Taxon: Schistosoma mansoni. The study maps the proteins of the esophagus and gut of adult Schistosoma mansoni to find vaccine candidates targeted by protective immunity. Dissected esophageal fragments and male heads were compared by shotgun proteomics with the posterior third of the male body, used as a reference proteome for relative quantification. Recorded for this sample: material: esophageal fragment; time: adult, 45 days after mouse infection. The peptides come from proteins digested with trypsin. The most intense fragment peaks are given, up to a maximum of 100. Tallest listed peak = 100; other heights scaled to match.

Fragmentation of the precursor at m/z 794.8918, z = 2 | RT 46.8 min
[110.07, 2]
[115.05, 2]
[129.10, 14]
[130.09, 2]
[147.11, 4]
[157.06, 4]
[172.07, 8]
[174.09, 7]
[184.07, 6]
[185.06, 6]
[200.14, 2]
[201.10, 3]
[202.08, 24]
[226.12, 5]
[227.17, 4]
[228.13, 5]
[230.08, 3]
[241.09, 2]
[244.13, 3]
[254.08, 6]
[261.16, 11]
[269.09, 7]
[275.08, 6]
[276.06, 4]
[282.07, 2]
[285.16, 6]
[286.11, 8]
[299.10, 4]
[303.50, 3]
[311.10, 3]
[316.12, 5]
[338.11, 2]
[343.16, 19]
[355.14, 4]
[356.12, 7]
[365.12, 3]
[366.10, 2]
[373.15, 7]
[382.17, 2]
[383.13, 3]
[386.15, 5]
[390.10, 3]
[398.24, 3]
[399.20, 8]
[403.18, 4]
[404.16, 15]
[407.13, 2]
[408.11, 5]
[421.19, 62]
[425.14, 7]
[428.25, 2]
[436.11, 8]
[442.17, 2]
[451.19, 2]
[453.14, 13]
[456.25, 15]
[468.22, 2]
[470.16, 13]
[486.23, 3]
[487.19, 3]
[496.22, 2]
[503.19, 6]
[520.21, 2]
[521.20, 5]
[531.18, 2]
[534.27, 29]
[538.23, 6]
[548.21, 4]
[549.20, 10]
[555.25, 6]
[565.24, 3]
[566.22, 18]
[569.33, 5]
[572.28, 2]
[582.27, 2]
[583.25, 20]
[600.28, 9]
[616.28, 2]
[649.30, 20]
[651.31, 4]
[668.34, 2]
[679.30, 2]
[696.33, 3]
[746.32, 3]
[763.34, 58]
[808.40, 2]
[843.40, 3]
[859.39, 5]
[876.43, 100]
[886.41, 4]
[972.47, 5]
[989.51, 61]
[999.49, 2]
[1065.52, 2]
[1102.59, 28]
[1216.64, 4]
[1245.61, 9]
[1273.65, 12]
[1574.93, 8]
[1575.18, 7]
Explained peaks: 147.11: y1; 261.16: y2; 421.19: y3; 534.27: y4; 649.30: y5; 763.34: y6; 876.43: y7; 989.51: y8; 1102.59: y9; 1216.64: y10; 1273.65: y11; 202.08: b2; 316.12: b3; 373.15: b4; 487.19: b5; 600.28: b6; 129.10: y1-H2O; 130.09: y1-NH3; 244.13: y2-NH3; 403.18: y3-H2O; 404.16: y3-NH3; 746.32: y6-NH3; 859.39: y7-NH3; 972.47: y8-NH3; 184.07: b2-H2O; 185.06: b2-NH3; 299.10: b3-NH3; 355.14: b4-H2O; 356.12: b4-NH3; 470.16: b5-NH3; 582.27: b6-H2O; 583.25: b6-NH3; 696.33: b7-NH3; 174.09: a2; 572.28: a6; 172.07: internal-NG; 200.14: internal-NL-CO; 227.17: internal-LI; 228.13: internal-NL; 230.08: internal-ND; 275.08: internal-C[+57.0215]N; 285.16: internal-GNL; 286.11: internal-NGN; 343.16: internal-IND; 398.24: internal-GNLI; 399.20: internal-NGNL; 456.25: internal-IIND; 503.19: internal-NDIC[+57.0215]
Best candidate: NSNGNLIINDIC[+57.0215]NK, high
Precursor mass error: +1.0 ppm; Share of listed intensity explained: 75%; Cleavages seen: 12 of 13; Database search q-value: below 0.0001; Protein match: Transforming growth factor-beta-induced protein ig-h3 (A0A3Q0KT37); Residues: 320-333; Taxon: Schistosoma mansoni; Stretches of unproven order: N1-S2